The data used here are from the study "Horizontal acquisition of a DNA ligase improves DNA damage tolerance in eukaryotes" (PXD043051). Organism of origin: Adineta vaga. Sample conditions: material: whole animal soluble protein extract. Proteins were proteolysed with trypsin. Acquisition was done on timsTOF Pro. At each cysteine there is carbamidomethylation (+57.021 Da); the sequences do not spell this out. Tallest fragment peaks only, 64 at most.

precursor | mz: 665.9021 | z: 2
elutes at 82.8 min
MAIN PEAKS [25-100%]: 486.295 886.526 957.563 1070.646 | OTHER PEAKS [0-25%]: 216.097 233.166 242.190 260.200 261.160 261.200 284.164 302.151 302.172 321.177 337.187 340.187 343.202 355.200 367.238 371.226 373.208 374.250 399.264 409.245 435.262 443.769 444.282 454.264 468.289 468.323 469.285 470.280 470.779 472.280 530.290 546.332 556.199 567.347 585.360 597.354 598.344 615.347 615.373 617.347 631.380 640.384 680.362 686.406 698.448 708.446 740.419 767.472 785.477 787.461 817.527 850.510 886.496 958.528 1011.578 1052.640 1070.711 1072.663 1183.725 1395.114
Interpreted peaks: 486.295 y4; 886.526 y8; 957.563 y9; 1070.646 y10; 785.477 y7; 261.160 b2; 233.166 a2; 585.360 y5; 698.448 y6; 468.289 y4-H2O; 374.250 b3; 567.347 y5-H2O; 340.187 PEL internal; 615.347 b6-H2O; 470.779 y9-NH3^2+; 767.472 y7-H2O; 260.200 y2; 371.226 y3-H2O; 373.208 LATS internal; 399.264 LLAT internal; 1052.640 y10-H2O; 302.172 TSL internal; 470.280 y9-H2O^2+; 443.769 y8^2+; 1183.725 y11; 546.332 b5
Top candidate: FLLATSLVPELK (0.99)
Elemental formula: C64H107N13O17; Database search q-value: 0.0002; Precursor neutral mass: 1329.790 Da; Termini: one end was not made by the enzyme